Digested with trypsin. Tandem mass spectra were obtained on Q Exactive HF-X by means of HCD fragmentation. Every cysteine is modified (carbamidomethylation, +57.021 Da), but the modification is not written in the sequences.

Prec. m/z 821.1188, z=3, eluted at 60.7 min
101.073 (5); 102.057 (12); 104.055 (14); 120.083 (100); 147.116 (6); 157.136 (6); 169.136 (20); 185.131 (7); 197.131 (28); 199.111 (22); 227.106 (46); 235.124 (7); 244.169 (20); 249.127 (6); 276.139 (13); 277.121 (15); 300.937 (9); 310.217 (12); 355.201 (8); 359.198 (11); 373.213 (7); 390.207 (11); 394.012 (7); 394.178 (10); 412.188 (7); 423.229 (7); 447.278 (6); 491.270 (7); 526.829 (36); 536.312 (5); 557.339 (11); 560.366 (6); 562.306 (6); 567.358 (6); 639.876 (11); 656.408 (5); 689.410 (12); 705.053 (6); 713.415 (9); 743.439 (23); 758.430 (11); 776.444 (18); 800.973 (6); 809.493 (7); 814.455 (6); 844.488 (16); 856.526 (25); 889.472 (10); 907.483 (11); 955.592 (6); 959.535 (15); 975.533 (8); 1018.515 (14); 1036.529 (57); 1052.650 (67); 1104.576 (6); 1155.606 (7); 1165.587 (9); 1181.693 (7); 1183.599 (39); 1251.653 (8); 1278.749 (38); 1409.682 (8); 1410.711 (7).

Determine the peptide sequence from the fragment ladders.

The precursor sits at m/z 821.1188 with charge 3+, so the neutral mass is 2460.335 Da.

y-ion series, C-terminus onward, starting at 19.018 (water plus a proton):
y1 147.116: +128.098 = K
y2 244.169: +97.053 = P
y3 373.213: +129.044 = E
y5 557.339: +184.126 = a gap consistent with A + L/I
y6 656.408: +99.069 = V
y7 743.439: +87.031 = S
y8 856.526: +113.087 = L/I
y9 955.592: +99.066 = V
y10 1052.650: +97.058 = P
y11 1181.693: +129.043 = E
y12 1278.749: +97.056 = P
Interval from the last y ion to the full peptide (MH+): 1182.59 = a stretch that the mass alone does not identify

b ladder (N-terminus first), start = proton (1.007):
b2 235.124: +234.117 = a gap consistent with A + Y, or F + S, or H + P
b4 447.278: +212.154 = a gap consistent with L/I + V
b5 560.366: +113.088 = L/I
b6 689.410: +129.044 = E
b7 776.444: +87.034 = S
b8 907.483: +131.039 = M
b9 1036.529: +129.046 = E
b10 1183.599: +147.070 = F

Putting the steps together: <234.117><212.154>LESMEFPEPVLSV<184.126>EPK. This is not a full sequence. L is written for L/I.

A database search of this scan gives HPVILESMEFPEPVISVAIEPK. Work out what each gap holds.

234.117 Da is HP, whose residues add up to 234.112.
212.154 Da is VI, whose residues add up to 212.152.
184.126 Da is AI, whose residues add up to 184.121.
Its calculated mass is 2460.297 Da, and the precursor gives 2460.335.

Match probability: 99%
Identified fragments:
102.057: imm. E
104.055: imm. M
120.083: imm. F
147.116: y1
157.136: AI-28 internal
169.136: PV-28 internal
185.131: AI internal
197.131: PV internal
199.111: PE-28 internal
227.106: PE internal
235.124: b2
244.169: y2
249.127: EF-28 internal
277.121: EF internal
310.217: PVI internal
355.201: y3-18
373.213: y3
423.229: PEPV internal
447.278: b4
526.829: y10(2+)
536.312: PEPVI internal
557.339: y5
560.366: b5
567.358: PVISVA internal
639.876: y12(2+)
656.408: y6
689.410: b6
713.415: y13(2+)
743.439: y7
758.430: b7-18
776.444: b7
856.526: y8
889.472: b8-18
907.483: b8
955.592: y9
1018.515: b9-18
1036.529: b9
1052.650: y10
1155.606: a10
1165.587: b10-18
1181.693: y11
1183.599: b10
1278.749: y12
Likely interfering peptide: FQLFEMPSETVLAK (2+), giving b2 276.139, y8 844.488, y9 975.533, y10 1104.576, y11 1251.653